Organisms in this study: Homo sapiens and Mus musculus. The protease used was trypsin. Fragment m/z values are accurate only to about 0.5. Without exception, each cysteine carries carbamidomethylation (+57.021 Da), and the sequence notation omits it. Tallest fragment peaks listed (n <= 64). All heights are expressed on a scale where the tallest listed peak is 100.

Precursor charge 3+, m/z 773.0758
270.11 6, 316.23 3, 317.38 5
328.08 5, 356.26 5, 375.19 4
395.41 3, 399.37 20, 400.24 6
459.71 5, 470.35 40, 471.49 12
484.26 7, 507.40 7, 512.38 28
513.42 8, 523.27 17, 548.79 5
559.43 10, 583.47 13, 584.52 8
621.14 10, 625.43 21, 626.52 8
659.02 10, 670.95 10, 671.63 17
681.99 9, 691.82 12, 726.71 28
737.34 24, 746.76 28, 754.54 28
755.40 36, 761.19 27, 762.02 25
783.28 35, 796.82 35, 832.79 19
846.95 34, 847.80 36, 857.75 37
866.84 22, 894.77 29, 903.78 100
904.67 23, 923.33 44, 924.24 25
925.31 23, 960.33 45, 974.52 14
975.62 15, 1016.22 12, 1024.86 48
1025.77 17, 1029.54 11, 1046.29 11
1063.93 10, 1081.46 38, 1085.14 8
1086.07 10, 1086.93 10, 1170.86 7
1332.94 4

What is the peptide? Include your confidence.
[Carbamyl]-LLEIITTTIEETETQNQGIK
Probability correct: 0.85

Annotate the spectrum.
| m/z | ion |
|---|---|
| 270.11 | b_2 |
| 317.38 | y_3 |
| 399.37 | b_3 |
| 400.24 | b_3 iso1 |
| 512.38 | b_4 |
| 513.42 | b_4 iso1 |
| 559.43 | y_5 |
| 625.43 | b_5 |
| 626.52 | b_5 iso1 |
| 796.82 | y_14++ |
| 846.95 | y_15++ |
| 903.78 | y_16++ |
| 960.33 | y_17++ |
| 1024.86 | y_18++ |
| 1029.54 | b_18++ |
| 1081.46 | y_19++ |
| 1086.07 | b_19++ |
| 1170.86 | b_10 |

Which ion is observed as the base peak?
Peak m/z 903.78 -> y_16++: the last 16 residues (ITTTIEETETQNQGIK), charge 2+.

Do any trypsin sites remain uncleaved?
No.

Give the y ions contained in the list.
y3, y5, y14, y15, y16, y17, y18 and y19.